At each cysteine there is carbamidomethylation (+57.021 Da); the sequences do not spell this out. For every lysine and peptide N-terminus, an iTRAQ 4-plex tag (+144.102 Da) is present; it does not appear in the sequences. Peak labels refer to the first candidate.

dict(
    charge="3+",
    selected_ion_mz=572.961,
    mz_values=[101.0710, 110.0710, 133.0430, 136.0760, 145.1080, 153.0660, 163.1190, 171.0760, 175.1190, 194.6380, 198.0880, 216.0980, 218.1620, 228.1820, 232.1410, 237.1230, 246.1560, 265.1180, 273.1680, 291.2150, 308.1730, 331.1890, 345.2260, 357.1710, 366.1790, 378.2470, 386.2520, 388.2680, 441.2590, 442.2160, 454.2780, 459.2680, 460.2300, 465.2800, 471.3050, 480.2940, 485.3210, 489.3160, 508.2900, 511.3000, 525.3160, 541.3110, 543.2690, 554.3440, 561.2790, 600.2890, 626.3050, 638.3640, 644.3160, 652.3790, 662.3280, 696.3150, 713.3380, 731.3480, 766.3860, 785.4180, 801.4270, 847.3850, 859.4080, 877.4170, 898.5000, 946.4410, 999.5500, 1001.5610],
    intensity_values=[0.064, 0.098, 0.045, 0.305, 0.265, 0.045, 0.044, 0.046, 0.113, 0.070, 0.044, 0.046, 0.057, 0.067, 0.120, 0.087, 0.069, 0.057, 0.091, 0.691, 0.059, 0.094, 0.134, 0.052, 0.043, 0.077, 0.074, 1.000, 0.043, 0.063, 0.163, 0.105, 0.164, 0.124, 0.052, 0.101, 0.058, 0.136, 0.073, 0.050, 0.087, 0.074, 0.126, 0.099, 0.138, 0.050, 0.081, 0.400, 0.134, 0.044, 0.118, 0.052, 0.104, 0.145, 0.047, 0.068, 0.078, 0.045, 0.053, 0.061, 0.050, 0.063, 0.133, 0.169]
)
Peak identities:
ion	m/z
y1+	291.2150
y2+	388.2680
y2++	194.6380
y3+	489.3160
y4+	652.3790
b1+	331.1890
b2+	460.2300
b3+	561.2790
b4+	662.3280
b6+	877.4170
y3-H2O+	471.3050
b2-H2O+	442.2160
b3-H2O+	543.2690
b4-H2O+	644.3160
b5-H2O+	731.3480
b6-H2O+	859.4080
b7-H2O+	946.4410
internal-SQ-H2O	198.0880
internal-SQ	216.0980
internal-TY-CO	237.1230
internal-TY	265.1180
immonium Q	101.0710
immonium Y	136.0760
intact tag	145.1080
Best candidate: WETTSQSTYTPK - very strong, 99%
Chemical formula: C71[13C]6H117N17[15N]2O25
Monoisotopic mass: 1715.8610 Da
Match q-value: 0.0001
From protein: Luteinizing hormone beta (Lhb, A0A571BEL8)
Residues: 69-80
Residues whose order the peaks leave open: S5-Q6, S7-T8

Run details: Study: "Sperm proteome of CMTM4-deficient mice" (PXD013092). Sample origin: Mus musculus. Sample conditions: material: sperm; itraq mix: Cmtm4 knockout and wild type. Proteins were proteolysed with trypsin. The spectra were recorded on Q Exactive.